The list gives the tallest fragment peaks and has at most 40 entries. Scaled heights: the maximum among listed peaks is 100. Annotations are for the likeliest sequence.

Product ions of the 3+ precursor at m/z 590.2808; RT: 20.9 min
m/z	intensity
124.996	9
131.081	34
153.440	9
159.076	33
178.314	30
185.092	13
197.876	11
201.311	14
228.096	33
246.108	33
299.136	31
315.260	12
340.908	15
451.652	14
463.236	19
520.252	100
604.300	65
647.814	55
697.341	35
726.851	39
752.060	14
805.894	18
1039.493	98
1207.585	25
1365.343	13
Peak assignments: 131.081 = a(2); 159.076 = b(2); 185.092 = int. SP; 228.096 = b(3)-H2O; 246.108 = b(3); 299.136 = b(4)-H2O; 463.236 = y(4); 520.252 = y(10)++; 604.300 = y(12)++; 647.814 = y(13)++; 697.341 = y(6); 726.851 = y(15)++; 805.894 = y(17)++; 1039.493 = y(10); 1207.585 = y(12)
Possible peptides:
  SASASASPAPSSAPHGMQK (strong, 90%)
Modifications: none | Precursor mass error: -0.2 ppm | Matched intensity: 82% | Backbone bonds with an ion: 8 of 18 | Organism: Rhodotorula toruloides | Peptide ends: one end was not made by the enzyme | Order not fixed by the main ion series: S1-A2, S5-A6, P8-A9, P10-A13, P14-H15, G16-K19

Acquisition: The study's record names Yarrowia lipolytica and Rhodotorula toruloides. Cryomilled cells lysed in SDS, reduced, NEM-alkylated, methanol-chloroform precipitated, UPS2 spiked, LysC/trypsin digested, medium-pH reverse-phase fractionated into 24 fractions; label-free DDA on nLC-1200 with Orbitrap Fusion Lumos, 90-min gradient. Sample conditions: strain: IFO0880; material: cells; method: label-free data-dependent acquisition, Orbitrap Fusion Lumos. The digesting enzyme was trypsin. The technique used to fragment the peptides was HCD.